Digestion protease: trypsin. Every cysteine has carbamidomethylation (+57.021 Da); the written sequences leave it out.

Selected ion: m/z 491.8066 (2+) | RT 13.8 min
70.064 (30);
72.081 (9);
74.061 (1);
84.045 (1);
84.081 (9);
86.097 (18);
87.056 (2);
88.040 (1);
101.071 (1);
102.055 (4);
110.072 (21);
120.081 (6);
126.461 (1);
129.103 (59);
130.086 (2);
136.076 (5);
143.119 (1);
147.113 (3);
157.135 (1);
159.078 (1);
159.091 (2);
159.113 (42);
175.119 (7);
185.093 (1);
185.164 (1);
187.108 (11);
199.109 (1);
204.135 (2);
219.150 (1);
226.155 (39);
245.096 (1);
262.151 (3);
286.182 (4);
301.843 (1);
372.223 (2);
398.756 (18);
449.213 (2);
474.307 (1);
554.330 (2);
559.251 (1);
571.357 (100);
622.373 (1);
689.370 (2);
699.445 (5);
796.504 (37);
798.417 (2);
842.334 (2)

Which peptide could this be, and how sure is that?
SVPKPSVIR
Match probability: 99%

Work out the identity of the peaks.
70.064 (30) P immonium;
72.081 (9) V immonium;
74.061 (1) n/a;
84.045 (1) n/a;
84.081 (9) K-NH3 immonium;
86.097 (18) L/I immonium;
87.056 (2) n/a;
88.040 (1) n/a;
101.071 (1) n/a;
102.055 (4) n/a;
110.072 (21) n/a;
120.081 (6) n/a;
126.461 (1) n/a;
129.103 (59) n/a;
130.086 (2) n/a;
136.076 (5) n/a;
143.119 (1) n/a;
147.113 (3) n/a;
157.135 (1) n/a;
159.078 (1) n/a;
159.091 (2) n/a;
159.113 (42) a2;
175.119 (7) y1;
185.093 (1) internal-PS;
185.164 (1) n/a;
187.108 (11) b2;
199.109 (1) n/a;
204.135 (2) n/a;
219.150 (1) n/a;
226.155 (39) internal-PK;
245.096 (1) n/a;
262.151 (3) n/a;
286.182 (4) y5 2+;
301.843 (1) n/a;
372.223 (2) n/a;
398.756 (18) y7 2+;
449.213 (2) n/a;
474.307 (1) y4;
554.330 (2) y5-NH3;
559.251 (1) n/a;
571.357 (100) y5;
622.373 (1) n/a;
689.370 (2) n/a;
699.445 (5) y6;
796.504 (37) y7;
798.417 (2) n/a;
842.334 (2) n/a

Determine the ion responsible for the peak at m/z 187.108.
m/z 187.108 is assigned as b2, that is, the first 2 residues (SV), charge 1+.

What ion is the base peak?
m/z 571.357 corresponds to y5, i.e. the last 5 residues (PSVIR), charge 1+.